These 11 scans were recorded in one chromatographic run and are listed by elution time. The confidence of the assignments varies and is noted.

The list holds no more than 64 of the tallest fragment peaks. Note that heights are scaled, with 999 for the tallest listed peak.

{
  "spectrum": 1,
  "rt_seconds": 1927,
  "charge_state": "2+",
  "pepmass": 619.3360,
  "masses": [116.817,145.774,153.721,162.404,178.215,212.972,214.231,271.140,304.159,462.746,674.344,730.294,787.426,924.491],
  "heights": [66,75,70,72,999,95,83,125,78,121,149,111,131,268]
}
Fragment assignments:
304.159: y2
674.344: y6
787.426: y7
924.491: y8
462.746: y8^2
Possible peptides: {"AK[GG]HLAAVEER": "highly likely, 90%"}
Molecular formula: C52H88N18O17
Intensity explained: 31%

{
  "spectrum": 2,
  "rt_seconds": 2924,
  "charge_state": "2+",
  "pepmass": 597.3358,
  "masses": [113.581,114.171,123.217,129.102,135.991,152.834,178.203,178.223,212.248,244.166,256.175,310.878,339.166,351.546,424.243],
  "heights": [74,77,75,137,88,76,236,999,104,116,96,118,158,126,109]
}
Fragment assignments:
244.166: y2
339.166: b3
129.102: y1-H2O
Possible peptides: {"[Gln->pyro-Glu]-QINLQK[GG]QPK": "highly likely, 90%"}
Molecular formula: C52H88N16O16
Intensity explained: 16%

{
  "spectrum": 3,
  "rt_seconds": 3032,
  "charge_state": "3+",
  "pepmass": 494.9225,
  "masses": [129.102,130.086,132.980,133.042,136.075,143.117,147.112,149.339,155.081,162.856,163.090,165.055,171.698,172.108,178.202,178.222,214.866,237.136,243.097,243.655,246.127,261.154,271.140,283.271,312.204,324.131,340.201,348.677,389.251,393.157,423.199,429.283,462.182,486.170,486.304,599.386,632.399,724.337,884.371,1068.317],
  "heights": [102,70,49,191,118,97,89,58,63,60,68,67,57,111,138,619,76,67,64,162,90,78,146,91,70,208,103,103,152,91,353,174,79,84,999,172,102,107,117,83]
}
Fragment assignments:
147.112: y1
389.251: y2
486.304: y3
243.655: y3^2
599.386: y4
324.131: b3
423.199: b4
724.337: b7
884.371: b8
129.102: y1-H2O
130.086: y1-NH3
155.081: int PG
237.136: int HV
462.182: int PGFC[Carbamidomethyl]
133.042: C(cam) immonium
Possible peptides: {"GEHVPGFC[Carbamidomethyl]LPK[GG]K": "almost certain, 99%"}
Molecular formula: C66H103N19O18S
Intensity explained: 51%

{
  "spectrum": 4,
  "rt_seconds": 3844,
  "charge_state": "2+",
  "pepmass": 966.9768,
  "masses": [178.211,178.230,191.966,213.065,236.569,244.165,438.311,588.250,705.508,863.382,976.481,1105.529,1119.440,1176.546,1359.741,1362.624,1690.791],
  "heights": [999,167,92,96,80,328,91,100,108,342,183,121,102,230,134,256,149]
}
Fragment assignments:
244.165: y2
863.382: y8
976.481: y9
1105.529: y10
1176.546: y11
1362.624: y12
Possible peptides: {"ISK[GG]QWAEIGFQGDDPK": "highly likely, 90%"}
Molecular formula: C86H129N23O28
Intensity explained: 41%

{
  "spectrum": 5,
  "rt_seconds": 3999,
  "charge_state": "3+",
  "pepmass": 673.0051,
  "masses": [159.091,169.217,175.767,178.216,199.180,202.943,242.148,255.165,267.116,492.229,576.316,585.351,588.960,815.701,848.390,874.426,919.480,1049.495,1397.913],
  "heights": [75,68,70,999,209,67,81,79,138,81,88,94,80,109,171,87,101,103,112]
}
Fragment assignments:
848.390: y6
242.148: b2
576.316: b10-H2O^2
159.091: W immonium
Possible peptides: {"LQELDAASK[GG]VTEQEWR": "about even, 60%", "anything else": "about even, 40%"}

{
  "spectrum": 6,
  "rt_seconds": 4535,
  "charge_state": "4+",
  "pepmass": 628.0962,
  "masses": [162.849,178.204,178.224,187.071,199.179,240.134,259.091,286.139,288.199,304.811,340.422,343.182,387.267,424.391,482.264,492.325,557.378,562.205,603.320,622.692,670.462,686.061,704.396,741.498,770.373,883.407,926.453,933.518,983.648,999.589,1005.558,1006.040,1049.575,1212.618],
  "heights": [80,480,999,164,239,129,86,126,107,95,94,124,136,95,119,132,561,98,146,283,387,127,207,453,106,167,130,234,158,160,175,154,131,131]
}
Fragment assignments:
288.199: y2
387.267: y3
557.378: y5
670.462: y6
741.498: y7
983.648: y8
492.325: y8^2
933.518: y16^2
622.692: y16^3
1005.558: y18^2
704.396: y19^3
187.071: b2
286.139: b3
482.264: b5-H2O
259.091: int EE
Possible peptides: {"EGVLTGSPEQKEEAAK[GG]ALGLVIR": "almost certain, 98%"}
Molecular formula: C108H185N31O37
Intensity explained: 47%

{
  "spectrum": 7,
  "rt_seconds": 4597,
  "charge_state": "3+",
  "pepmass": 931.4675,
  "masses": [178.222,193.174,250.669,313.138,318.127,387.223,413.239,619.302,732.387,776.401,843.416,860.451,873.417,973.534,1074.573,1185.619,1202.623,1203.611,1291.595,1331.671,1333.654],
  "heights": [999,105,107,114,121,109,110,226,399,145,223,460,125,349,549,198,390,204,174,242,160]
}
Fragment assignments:
619.302: y5
732.387: y6
860.451: y7
973.534: y8
1331.671: y11
776.401: b6
1074.573: b9
1202.623: b10
1333.654: b11
843.416: y7-NH3
1185.619: y10-NH3
873.417: b7-NH3
Possible peptides: {"YAK[GG]DALNLAQMQEQTLQLEQQSK": "highly likely, 90%"}
Molecular formula: C118H194N34O42S
Intensity explained: 63%

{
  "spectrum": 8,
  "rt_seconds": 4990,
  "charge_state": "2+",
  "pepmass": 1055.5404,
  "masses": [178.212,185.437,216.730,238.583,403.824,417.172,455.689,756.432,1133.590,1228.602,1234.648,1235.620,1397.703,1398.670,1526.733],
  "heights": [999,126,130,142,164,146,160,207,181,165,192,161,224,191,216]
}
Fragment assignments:
756.432: y6
1133.590: y9
1234.648: y10
1397.703: y11
1526.733: y12
Possible peptides: {"DIIK[GG]EYTDVYPEIIER": "highly likely, 90%"}
Molecular formula: C95H148N22O32
Intensity explained: 30%

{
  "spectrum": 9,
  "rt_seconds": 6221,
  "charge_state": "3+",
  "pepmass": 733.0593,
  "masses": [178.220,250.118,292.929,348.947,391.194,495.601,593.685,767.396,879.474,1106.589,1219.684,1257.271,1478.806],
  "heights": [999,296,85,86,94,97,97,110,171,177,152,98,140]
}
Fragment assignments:
879.474: y6
1106.589: y8
1219.684: y9
1478.806: y12
391.194: b3
250.118: a2
Possible peptides: {"NYLNTLSTALNILEK[GG]YGR": "highly likely, 90%"}
Molecular formula: C97H157N27O31
Intensity explained: 40%

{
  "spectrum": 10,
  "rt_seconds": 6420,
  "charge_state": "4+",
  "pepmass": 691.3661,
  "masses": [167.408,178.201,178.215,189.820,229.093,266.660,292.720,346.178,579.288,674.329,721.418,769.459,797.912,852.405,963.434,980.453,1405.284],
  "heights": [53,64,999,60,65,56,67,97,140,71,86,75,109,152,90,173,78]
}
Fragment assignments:
579.288: y5
852.405: y7
980.453: y8
229.093: b2
963.434: y8-NH3
Possible peptides: {"NNPPTIVHDK[GG]VLNLIQSWADAFR": "about even, 60%", "anything else": "about even, 40%"}

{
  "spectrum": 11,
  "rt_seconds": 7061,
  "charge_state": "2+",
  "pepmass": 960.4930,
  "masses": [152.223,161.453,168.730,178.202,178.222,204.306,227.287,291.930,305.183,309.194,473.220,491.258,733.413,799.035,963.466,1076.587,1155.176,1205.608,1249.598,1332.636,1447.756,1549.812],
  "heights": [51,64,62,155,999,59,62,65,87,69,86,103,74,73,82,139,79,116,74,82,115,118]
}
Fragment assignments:
305.183: y3
491.258: y4
1076.587: y9
1205.608: y10
1447.756: y11
473.220: b4
Possible peptides: {"[Acetyl]-SELTK[GG]ELMELVWGTK": "highly likely, 90%"}
Molecular formula: C85H138N20O28S
Intensity explained: 23%

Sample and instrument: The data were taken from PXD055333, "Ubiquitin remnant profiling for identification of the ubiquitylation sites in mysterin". Origin (species): Homo sapiens. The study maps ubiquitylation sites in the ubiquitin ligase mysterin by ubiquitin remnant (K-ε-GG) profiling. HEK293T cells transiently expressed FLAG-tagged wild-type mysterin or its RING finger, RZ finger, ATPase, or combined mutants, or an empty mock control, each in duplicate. The sample: strain: HEK293T; material: cells; genotype: mysterin RING finger mutant (H4014N) overexpression; extract: K-ε-GG ubiquitin remnant peptide enrichment. The digestion used trypsin. Instrument: Orbitrap Fusion Lumos (fragmentation by HCD).